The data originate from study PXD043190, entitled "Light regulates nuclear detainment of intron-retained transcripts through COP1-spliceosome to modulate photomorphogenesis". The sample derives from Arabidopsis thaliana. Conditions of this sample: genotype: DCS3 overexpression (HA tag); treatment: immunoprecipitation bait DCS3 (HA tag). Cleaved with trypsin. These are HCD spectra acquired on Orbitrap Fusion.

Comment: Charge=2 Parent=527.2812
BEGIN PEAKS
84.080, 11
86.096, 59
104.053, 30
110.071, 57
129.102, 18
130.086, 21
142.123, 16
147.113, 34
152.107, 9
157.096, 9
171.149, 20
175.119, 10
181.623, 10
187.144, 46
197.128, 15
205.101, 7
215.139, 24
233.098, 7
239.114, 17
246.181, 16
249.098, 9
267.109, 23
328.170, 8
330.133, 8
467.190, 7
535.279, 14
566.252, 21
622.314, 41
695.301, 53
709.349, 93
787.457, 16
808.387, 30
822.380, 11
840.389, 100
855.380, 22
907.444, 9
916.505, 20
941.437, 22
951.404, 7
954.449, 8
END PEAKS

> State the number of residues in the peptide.
9 amino acid residues.

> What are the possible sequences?
HEEAVELVK [0.99]

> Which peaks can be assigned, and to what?
84.08 → immonium K-NH3
86.10 → immonium L/I
110.07 → immonium H
129.10 → y1-H2O
130.09 → y1-NH3
147.11 → y1
239.11 → a2
246.18 → y2
249.10 → b2-H2O
267.11 → b2
467.19 → b4
566.25 → b5
695.30 → b6
787.46 → y7
808.39 → b7
907.44 → b8
916.51 → y8
Apparently also in the isolation window: LTMSSSSVSR (2+), giving y1 175.12, b2 215.14, y6 622.31, y7 709.35, y8 840.39, y9 941.44